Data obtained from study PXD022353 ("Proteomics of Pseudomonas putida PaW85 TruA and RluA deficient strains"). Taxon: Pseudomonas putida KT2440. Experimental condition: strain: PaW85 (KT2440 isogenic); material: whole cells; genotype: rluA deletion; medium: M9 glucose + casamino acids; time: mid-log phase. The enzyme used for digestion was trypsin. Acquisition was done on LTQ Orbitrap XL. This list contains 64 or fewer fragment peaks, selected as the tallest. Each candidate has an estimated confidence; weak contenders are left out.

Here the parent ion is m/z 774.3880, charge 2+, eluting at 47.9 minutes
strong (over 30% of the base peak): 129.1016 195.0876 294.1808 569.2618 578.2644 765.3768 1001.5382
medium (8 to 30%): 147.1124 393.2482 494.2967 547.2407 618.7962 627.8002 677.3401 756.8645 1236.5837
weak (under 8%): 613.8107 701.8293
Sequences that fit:
* GHNTHHQIETVFK	99%
Mods: none | Mass error: -1.7 ppm | Share of listed intensity explained: 94% | Bond coverage: 6 of 12 | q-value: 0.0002 | Protein match: Imidazoleglycerol-phosphate dehydratase (hisB, Q88R45) | Precursor neutral mass: 1546.761 Da
Labelled peaks: [(129.1016, "y1-H2O"), (147.1124, "y1"), (195.0876, "b2"), (294.1808, "y2"), (393.2482, "y3"), (494.2967, "y4"), (547.2407, "b5"), (569.2618, "b10-H2O++"), (578.2644, "b10++"), (618.7962, "b11-H2O++"), (627.8002, "b11++"), (677.3401, "y11++"), (765.3768, "p-H2O++"), (1001.5382, "y8"), (1236.5837, "b11-H2O")]